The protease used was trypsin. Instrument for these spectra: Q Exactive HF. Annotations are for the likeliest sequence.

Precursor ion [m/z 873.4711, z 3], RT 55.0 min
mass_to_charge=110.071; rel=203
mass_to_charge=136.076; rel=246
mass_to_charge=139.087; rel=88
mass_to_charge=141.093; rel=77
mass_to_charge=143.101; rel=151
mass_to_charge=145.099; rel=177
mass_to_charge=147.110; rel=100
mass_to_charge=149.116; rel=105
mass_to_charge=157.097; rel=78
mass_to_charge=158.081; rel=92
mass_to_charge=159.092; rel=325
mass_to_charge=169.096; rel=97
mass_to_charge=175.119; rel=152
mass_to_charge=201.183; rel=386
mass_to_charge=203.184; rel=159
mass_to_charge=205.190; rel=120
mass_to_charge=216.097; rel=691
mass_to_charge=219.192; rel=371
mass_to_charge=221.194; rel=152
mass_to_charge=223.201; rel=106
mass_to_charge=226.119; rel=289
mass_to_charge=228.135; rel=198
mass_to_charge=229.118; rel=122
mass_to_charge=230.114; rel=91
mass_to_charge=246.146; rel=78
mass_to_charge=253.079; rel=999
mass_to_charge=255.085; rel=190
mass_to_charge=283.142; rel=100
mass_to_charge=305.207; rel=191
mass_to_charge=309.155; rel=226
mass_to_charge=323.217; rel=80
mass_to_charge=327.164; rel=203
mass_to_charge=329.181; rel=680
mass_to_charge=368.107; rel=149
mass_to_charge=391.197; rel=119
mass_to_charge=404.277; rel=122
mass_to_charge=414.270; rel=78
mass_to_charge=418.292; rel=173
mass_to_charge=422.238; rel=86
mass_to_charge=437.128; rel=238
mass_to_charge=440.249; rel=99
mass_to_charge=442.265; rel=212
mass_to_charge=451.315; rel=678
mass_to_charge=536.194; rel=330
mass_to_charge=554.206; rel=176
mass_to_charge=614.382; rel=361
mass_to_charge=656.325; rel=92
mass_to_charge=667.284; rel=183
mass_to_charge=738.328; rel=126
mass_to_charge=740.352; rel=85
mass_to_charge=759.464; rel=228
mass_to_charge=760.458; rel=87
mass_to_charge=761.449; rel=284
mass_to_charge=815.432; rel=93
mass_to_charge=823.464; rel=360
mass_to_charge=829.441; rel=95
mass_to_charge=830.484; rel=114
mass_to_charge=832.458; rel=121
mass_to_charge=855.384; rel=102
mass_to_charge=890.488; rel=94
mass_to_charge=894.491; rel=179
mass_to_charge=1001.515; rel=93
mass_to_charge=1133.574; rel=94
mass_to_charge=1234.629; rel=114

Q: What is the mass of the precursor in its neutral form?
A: Take the m/z, subtract 1.00728, multiply what remains by 3, and you get 2617.391 Da.

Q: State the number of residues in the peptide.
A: It contains 19 residues.

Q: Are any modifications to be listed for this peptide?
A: Yes, it carries an iTRAQ 8-plex tag on K19.

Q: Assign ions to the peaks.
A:
mz,ion
451.315,y(1)
614.382,y(2)
761.449,y(3)
890.488,y(4)
1133.574,y(6)
1234.629,y(7)
216.097,b(2)
329.181,b(3)
442.265,b(4)
832.458,b(7)
1001.515,y(5)-NH3
815.432,b(7)-NH3
414.270,a(4)
309.155,PQT-H2O internal
327.164,PQT internal
391.197,INY internal
440.249,LPQT internal
656.325,PQTLTD internal
136.076,immonium Y

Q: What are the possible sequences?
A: TNLIINYLPQTLTDQEFYK[iTRAQ8plex]
Conf.: 99%

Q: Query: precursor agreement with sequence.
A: Against the calculated m/z of 873.4722, the error is -1.2 ppm.